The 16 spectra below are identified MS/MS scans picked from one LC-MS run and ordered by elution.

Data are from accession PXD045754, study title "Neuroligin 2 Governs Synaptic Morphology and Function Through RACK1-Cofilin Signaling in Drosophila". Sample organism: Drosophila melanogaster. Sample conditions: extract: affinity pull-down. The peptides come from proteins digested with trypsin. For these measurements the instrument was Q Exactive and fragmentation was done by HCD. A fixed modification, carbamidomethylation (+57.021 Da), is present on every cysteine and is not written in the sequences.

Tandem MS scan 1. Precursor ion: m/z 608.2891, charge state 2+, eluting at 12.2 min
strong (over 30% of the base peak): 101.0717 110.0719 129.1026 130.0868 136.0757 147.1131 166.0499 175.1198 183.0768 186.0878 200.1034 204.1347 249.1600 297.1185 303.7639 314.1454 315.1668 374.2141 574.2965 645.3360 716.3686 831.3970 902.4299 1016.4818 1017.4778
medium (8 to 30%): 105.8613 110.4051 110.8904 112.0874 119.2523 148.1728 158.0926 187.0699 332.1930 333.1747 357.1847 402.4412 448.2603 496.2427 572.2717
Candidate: AQNADAAAEQAR
Certainty: confident, 99%
Elemental formula: C47H78N18O20 | Precursor mass error: -0.3 ppm | Explained intensity: 52% | Protein: Junctophilin (jp, Q966S5) | Residues: 442-453
What each peak is:
  101.07 immonium Q
  112.09 immonium R-NH3
  158.09 y1-NH3
  175.12 y1
  183.08 b2-NH3
  186.09 internal-NA
  187.07 internal-AD
  200.10 b2
  297.12 b3-NH3
  314.15 b3
  357.18 y3-NH3
  374.21 y3
  574.30 y5
  645.34 y6
  716.37 y7
  831.40 y8
  902.43 y9
  1016.48 y10
  1017.48 y10 isotope

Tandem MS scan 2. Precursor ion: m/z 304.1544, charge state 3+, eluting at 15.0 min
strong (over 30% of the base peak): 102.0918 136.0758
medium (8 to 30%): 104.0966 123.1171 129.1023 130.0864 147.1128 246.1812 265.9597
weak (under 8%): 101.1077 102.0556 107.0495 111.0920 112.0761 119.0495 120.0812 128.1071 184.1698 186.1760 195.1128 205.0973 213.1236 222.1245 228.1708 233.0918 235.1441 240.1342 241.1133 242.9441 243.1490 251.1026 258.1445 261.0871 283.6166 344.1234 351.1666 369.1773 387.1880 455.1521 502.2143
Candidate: KEEDYVK
Certainty: confident, 99%
Elemental formula: C40H63N9O15 | Precursor mass error: -3.3 ppm | Explained intensity: 42% | Protein: Trehalose 6-phosphate phosphatase (Tppl, Q9VM18) | Residues: 12-18
What each peak is:
  101.11 a1
  102.06 immonium E
  129.10 y1-H2O
  130.09 y1-NH3
  136.08 immonium Y
  147.11 y1
  228.17 y2-H2O
  240.13 b2-H2O
  246.18 y2
  258.14 b2
  369.18 b3-H2O
  387.19 b3
  502.21 b4

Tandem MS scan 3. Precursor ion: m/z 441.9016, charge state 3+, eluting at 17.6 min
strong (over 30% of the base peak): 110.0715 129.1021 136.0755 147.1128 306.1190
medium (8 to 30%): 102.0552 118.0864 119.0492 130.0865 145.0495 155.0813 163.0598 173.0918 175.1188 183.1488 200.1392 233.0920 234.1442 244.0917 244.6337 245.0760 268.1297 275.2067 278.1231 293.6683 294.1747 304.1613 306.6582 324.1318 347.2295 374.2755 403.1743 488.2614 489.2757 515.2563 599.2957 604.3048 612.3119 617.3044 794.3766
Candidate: EGHPITAEDVKK
Certainty: probable, 90%
Elemental formula: C57H94N16O20 | Precursor mass error: -0.0 ppm | Explained intensity: 40%
What each peak is:
  102.06 a1
  110.07 immonium H
  129.10 y1-H2O
  130.09 y1-NH3
  147.11 y1
  275.21 y2
  306.12 b3-H2O
  324.13 b3
  374.28 y3
  403.17 b4-H2O
  617.30 b6-H2O

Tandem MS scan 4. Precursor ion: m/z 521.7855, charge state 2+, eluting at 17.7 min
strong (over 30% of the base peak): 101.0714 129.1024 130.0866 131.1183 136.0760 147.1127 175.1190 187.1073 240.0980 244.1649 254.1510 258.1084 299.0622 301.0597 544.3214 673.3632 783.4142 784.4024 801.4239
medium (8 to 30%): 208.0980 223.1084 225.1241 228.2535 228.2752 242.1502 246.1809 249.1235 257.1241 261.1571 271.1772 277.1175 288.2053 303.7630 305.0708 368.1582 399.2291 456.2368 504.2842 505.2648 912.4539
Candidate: LQQEQQLR
Certainty: confident, 99%
Elemental formula: C43H75N15O15 | Precursor mass error: -0.2 ppm | Explained intensity: 33% | Protein: Crystallin, isoform A (Crys, Q9VKE2) | Residues: 221-228
What each peak is:
  101.07 immonium Q
  175.12 y1
  225.12 b2-NH3
  242.15 b2
  271.18 y2-NH3
  288.21 y2
  456.24 y7-H2O++
  544.32 y4
  673.36 y5
  783.41 y6-H2O
  784.40 y6-NH3
  801.42 y6
  912.45 y7-NH3

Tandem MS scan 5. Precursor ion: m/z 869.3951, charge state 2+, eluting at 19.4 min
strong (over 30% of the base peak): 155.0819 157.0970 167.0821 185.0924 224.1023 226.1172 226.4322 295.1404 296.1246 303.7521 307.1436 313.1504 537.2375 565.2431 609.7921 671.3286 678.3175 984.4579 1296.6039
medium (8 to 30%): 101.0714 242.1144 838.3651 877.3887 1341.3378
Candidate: AGPSEPSQPTDNHLCK
Certainty: probable, 90%
Elemental formula: C71H112N22O27S | Precursor mass error: -1.8 ppm | Explained intensity: 48%
What each peak is:
  101.07 a2
  224.10 internal-GPS-H2O
  226.12 b3
  242.11 internal-GPS
  295.14 b4-H2O
  307.14 y2
  313.15 b4
  671.33 y5
  678.32 internal-PTDNHL
  984.46 y8
  1296.60 y11

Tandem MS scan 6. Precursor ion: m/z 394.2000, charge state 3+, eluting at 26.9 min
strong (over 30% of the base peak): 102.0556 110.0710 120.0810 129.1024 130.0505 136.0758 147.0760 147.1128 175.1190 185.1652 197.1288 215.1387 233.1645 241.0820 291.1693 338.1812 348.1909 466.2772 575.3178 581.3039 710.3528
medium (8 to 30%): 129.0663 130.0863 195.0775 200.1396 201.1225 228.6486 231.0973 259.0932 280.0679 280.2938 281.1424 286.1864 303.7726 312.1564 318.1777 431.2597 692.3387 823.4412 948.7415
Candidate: VEELEDYRK
Certainty: confident, 99%
Elemental formula: C51H81N13O19 | Precursor mass error: +0.8 ppm | Explained intensity: 34% | Protein: Titin (sls, Q9I7U4) | Residues: 865-873
What each peak is:
  102.06 immonium E
  129.10 y1-H2O
  130.09 y1-NH3
  136.08 immonium Y
  147.11 y1
  201.12 a2
  286.19 y2-NH3
  466.28 y3
  581.30 y4
  692.34 y5-H2O
  710.35 y5

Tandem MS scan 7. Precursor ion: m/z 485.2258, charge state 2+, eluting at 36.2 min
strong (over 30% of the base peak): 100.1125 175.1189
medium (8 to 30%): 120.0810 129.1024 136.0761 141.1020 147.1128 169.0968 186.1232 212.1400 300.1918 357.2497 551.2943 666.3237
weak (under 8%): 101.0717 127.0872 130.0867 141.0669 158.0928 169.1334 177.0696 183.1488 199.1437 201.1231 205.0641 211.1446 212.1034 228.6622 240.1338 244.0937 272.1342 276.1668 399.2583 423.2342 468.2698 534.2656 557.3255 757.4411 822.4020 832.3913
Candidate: M(ox)GVDQFTR
Certainty: confident, 99%
Elemental formula: C40H64N12O14S | Precursor mass error: -1.6 ppm | Explained intensity: 34%
What each peak is:
  101.07 immonium Q
  120.08 immonium F
  141.07 b2-CH4SO
  158.09 y1-NH3
  175.12 y1
  177.07 a2
  205.06 b2
  240.13 b3-CH4SO
  276.17 y2
  423.23 y3
  534.27 y4-NH3
  551.29 y4
  666.32 y5
  822.40 y7

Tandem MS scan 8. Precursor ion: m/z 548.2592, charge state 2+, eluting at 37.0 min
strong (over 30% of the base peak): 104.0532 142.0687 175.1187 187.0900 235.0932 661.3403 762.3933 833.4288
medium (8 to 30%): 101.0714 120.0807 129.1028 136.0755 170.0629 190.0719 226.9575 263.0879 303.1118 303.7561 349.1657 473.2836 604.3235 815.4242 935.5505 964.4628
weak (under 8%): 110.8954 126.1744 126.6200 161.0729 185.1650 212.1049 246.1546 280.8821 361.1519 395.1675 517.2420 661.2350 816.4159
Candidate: MMATGMNIAR
Certainty: confident, 99%
Elemental formula: C43H78N14O13S3 | Precursor mass error: +0.3 ppm | Explained intensity: 54% | Protein: Pyruvate kinase (Pyk, O62619) | Residues: 67-76
What each peak is:
  104.05 immonium M
  175.12 y1
  235.09 a2
  246.15 y2
  263.09 b2
  303.11 internal-GMN
  361.15 internal-MATG
  473.28 y4
  604.32 y5
  661.34 y6
  762.39 y7
  815.42 y8-H2O
  833.43 y8
  964.46 y9

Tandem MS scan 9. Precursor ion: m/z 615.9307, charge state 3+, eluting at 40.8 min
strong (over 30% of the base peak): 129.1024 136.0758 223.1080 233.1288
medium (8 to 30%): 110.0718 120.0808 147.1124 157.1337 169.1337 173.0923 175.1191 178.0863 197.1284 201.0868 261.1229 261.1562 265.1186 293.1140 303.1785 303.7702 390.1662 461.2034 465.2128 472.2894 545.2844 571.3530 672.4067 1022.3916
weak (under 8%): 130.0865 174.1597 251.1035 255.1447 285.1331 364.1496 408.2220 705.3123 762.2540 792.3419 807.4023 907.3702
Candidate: SYPYEAIDDSCHFNK
Certainty: confident, 99%
Elemental formula: C81H112N20O28S | Precursor mass error: +1.5 ppm | Explained intensity: 73%
What each peak is:
  110.07 immonium H
  120.08 immonium F
  129.10 y1-H2O
  130.09 y1-NH3
  136.08 immonium Y
  147.11 y1
  173.09 internal-EA-CO
  201.09 internal-EA
  223.11 a2
  233.13 internal-YP-CO
  251.10 b2
  261.12 internal-YP
  261.16 y2
  265.12 internal-YE-CO
  285.13 internal-HF
  293.11 internal-YE
  364.15 internal-YEA
  390.17 internal-PYE
  408.22 y3
  461.20 internal-PYEA
  545.28 y4
  705.31 y5
  792.34 y6
  907.37 y7
  1022.39 y8

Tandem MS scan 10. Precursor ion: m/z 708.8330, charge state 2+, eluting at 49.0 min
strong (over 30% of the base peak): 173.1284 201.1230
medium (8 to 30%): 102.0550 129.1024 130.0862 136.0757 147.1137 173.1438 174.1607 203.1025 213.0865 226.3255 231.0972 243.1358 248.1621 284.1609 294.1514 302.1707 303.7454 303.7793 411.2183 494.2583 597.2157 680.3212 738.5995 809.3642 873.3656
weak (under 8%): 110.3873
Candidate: SLTEIEADM(ox)YTK
Certainty: confident, 99%
Elemental formula: C60H97N13O24S | Precursor mass error: +1.7 ppm | Explained intensity: 78%
What each peak is:
  102.06 immonium E
  129.10 y1-H2O
  130.09 y1-NH3
  136.08 immonium Y
  147.11 y1
  173.13 a2
  201.12 b2
  203.10 internal-TE-CO
  213.09 internal-TE-H2O
  231.10 internal-TE
  243.14 internal-EI
  248.16 y2
  284.16 b3-H2O
  302.17 b3
  411.22 y3
  494.26 y4-CH4SO
  680.32 y6-CH4SO
  809.36 y7-CH4SO
  873.37 y7

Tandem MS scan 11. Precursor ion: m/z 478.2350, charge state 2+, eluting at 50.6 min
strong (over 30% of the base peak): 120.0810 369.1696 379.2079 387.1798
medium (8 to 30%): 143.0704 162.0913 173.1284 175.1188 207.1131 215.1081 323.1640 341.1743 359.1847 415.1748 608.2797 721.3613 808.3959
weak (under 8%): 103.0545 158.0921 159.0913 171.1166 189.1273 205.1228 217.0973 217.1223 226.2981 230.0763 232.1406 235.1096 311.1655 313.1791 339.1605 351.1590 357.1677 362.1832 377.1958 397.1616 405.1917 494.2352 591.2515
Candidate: FSLNDFGR
Certainty: confident, 99%
Elemental formula: C43H62N12O13 | Precursor mass error: -0.5 ppm | Explained intensity: 43% | Protein: Cuticular protein 97Eb (Cpr97Eb, Q9VB81) | Residues: 146-153
What each peak is:
  120.08 immonium F
  158.09 y1-NH3
  175.12 y1
  207.11 a2
  217.10 b2-H2O
  230.08 internal-ND
  232.14 y2
  235.11 b2
  362.18 y3-NH3
  379.21 y3
  494.24 y4
  591.25 y5-NH3
  608.28 y5
  721.36 y6
  808.40 y7

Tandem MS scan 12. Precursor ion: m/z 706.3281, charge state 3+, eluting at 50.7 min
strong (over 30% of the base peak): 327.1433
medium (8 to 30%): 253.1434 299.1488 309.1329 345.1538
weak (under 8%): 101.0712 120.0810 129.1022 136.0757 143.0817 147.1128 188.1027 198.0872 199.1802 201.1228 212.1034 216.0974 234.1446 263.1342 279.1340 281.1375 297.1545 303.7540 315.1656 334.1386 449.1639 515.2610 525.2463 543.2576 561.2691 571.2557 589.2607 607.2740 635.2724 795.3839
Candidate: NTVVDDSQTAYQDAFDISK
Certainty: probable, 90%
Elemental formula: C90H137N23O36 | Precursor mass error: +1.3 ppm | Explained intensity: 12% | Protein: 14-3-3 protein zeta (14-3-3zeta, P29310) | Residues: 142-160
What each peak is:
  101.07 immonium Q
  120.08 immonium F
  129.10 y1-H2O
  136.08 immonium Y
  147.11 y1
  188.10 a2
  198.09 b2-H2O
  216.10 b2
  234.14 y2
  297.15 b3-H2O
  315.17 b3
  795.38 y7

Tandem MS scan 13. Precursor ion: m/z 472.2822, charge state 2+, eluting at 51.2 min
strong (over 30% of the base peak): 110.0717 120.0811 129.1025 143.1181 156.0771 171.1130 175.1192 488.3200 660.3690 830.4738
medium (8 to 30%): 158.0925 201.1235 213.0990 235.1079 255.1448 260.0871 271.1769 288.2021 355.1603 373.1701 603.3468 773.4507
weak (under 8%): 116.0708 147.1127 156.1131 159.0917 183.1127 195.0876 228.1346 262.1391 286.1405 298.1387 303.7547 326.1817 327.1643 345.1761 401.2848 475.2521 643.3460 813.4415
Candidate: LGLGDSLLR
Certainty: confident, 99%
Elemental formula: C41H74N12O13 | Precursor mass error: +0.0 ppm | Explained intensity: 69% | Protein: RE62495p (SmydA-9, Q8SYH2) | Residues: 413-421
What each peak is:
  143.12 a2
  158.09 y1-NH3
  171.11 b2
  175.12 y1
  183.11 internal-SL-H2O
  201.12 internal-SL
  228.13 internal-GLG
  260.09 internal-GDS
  271.18 y2-NH3
  286.14 internal-LGD
  288.20 y2
  373.17 internal-LGDS
  401.28 y3
  488.32 y4
  603.35 y5
  643.35 y6-NH3
  660.37 y6
  773.45 y7
  813.44 y8-NH3
  830.47 y8

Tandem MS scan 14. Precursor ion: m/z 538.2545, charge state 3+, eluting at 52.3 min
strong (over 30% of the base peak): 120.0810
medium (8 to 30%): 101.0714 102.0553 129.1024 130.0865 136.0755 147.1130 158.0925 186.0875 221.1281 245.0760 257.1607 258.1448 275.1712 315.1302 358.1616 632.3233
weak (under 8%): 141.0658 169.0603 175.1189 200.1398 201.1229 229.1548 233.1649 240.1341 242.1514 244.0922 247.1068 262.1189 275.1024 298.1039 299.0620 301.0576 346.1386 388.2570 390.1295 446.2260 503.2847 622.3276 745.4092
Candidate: NAEYDQFLEDIQK
Certainty: confident, 99%
Elemental formula: C71H105N17O26 | Precursor mass error: +0.0 ppm | Explained intensity: 79% | Protein: Cofilin/actin-depolymerizing factor homolog (tsr, P45594) | Residues: 46-58
What each peak is:
  101.07 immonium Q
  102.06 immonium E
  120.08 immonium F
  129.10 y1-H2O
  130.09 y1-NH3
  136.08 immonium Y
  147.11 y1
  158.09 a2
  169.06 b2-NH3
  186.09 b2
  242.15 internal-IQ
  244.09 internal-DQ
  245.08 internal-ED
  257.16 y2-H2O
  258.14 y2-NH3
  275.17 y2
  298.10 b3-NH3
  315.13 b3
  358.16 internal-LED
  388.26 y3
  503.28 y4
  632.32 y5
  745.41 y6

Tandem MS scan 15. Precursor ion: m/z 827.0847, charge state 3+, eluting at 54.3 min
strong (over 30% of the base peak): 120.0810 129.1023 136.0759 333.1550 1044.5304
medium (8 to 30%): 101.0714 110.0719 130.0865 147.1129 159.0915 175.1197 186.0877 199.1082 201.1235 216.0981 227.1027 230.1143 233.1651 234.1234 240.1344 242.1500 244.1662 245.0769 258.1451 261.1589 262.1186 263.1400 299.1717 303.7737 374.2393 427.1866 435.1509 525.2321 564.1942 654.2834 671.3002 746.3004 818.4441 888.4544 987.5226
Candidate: FGDDEVTIFIQGLPETNTQVQK
Certainty: probable, 90%
Elemental formula: C110H171N27O38 | Precursor mass error: +1.8 ppm | Explained intensity: 43%
What each peak is:
  101.07 immonium Q
  120.08 immonium F
  129.10 y1-H2O
  130.09 y1-NH3
  147.11 y1
  258.15 y2-NH3
  299.17 internal-IQG
  374.24 y3
  435.15 b4
  564.19 b5
  671.30 internal-PETNTQ
  746.30 b7-H2O
  818.44 y7
  1044.53 y9

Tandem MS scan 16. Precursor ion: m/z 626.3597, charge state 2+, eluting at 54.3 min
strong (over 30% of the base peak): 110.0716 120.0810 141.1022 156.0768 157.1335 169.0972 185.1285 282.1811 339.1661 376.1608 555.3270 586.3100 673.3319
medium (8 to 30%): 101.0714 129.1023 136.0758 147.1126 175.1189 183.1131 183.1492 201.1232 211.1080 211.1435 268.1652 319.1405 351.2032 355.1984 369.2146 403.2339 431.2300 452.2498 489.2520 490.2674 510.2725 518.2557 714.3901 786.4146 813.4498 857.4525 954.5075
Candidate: LALPALSPLGYH
Certainty: confident, 99%
Elemental formula: C60H94N14O15 | Precursor mass error: +2.0 ppm | Explained intensity: 62% | Protein: Cuticular protein 64Aa (Cpr64Aa, Q9VZG2) | Residues: 181-192
What each peak is:
  110.07 immonium H
  136.08 immonium Y
  141.10 internal-PA-CO
  156.08 y1
  157.13 a2
  169.10 internal-PA
  183.11 internal-LS-H2O
  183.15 internal-LP-CO
  185.13 b2
  201.12 internal-LS
  211.14 internal-LP
  268.17 internal-PLG
  282.18 internal-ALP
  319.14 y2
  355.20 internal-SPLG
  369.21 internal-PALS
  376.16 y3
  431.23 internal-PLGY
  673.33 y6
  786.41 y7
  857.45 y8
  954.51 y9